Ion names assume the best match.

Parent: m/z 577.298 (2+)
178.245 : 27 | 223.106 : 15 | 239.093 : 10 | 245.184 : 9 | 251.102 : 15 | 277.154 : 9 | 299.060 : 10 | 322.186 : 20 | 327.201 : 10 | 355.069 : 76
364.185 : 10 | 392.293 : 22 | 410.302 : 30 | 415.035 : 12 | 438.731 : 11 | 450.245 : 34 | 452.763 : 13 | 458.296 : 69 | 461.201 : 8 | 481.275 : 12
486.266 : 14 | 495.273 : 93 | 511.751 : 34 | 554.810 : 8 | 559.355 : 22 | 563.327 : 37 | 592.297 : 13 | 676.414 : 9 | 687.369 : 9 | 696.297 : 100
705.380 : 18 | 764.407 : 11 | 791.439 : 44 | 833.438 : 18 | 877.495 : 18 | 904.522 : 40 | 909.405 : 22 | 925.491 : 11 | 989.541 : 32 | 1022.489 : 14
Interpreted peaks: y2 +LL 245.184 | y4 +NV 458.296 | b6 696.297 | b8 +NV 909.405 | b9 +L 1022.489 | int(NVL) 327.201
Ranking:
1. AEFQGYNVLL (confidence 0.90)
Formula: C54H80N12O16; Explained intensity: 23%; Bonds covered: 3 of 9; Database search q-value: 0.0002; Taxon: Homo sapiens; Neutral mass: 1152.581 Da; Residues the ladder does not order: A1-Y6, N7-V8
Looks chimeric with: SYIDLLQRF (2+), giving b2 251.102 | y2 322.186 | b3 364.185 | y3 450.245 | y4 563.327 | b5 592.297 | y5 676.414 | b6 705.380 | y6 791.439 | b7 833.438 | y7 904.522 | b8 989.541

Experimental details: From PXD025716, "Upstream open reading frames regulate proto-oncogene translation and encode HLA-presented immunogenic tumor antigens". Organism(s): Homo sapiens. Sample details: material: CD34-enriched hematopoietic progenitor cells from mobilized blood; clinical group: benign (no hematological malignancy); extract: HLA class I peptides (W6/32 immunoaffinity); method: nano-LC-MS/MS, Orbitrap Fusion Lumos, CID, positive. The peptides were not produced by a protease digestion step. MS2 fragmentation method: CID.